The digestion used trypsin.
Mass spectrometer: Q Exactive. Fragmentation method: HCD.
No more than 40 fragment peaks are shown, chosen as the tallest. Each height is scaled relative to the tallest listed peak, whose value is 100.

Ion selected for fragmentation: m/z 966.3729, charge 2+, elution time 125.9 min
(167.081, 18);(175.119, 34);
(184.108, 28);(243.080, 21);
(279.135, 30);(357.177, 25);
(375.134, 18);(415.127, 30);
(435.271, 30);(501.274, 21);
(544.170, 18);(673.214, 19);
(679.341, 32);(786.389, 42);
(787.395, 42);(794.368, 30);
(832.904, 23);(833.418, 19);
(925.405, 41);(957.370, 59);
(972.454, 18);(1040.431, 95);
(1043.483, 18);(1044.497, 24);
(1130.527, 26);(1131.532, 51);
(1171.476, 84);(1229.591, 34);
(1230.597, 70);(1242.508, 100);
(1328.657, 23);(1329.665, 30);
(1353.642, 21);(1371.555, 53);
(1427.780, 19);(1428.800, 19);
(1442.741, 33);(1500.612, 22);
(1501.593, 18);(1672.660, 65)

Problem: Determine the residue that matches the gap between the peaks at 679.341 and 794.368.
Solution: The residue mass of aspartate (D) is 115.027, which matches the gap of 115.027.

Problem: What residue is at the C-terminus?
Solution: It is arginine (R).

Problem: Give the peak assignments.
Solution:
y1	175.119
y3	435.271
y5	679.341
y6	794.368
y7	925.405
y8	1040.431
y9	1171.476
y10	1242.508
y11	1371.555
y14	1672.660
b2-NH3	243.080
b4-NH3	415.127
b5-NH3	544.170
b6-NH3	673.214
prec-H2O++	957.370

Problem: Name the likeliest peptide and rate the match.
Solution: QMGDEEAMDMDEDFIR (very strong, 99%)

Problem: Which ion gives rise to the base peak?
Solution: Ion: y10. m/z: 1242.508. Corresponds to the last 10 residues (AMDMDEDFIR), charge 1+.

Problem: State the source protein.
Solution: Lysine--tRNA ligase (lysS, O67258), residues 534 to 549.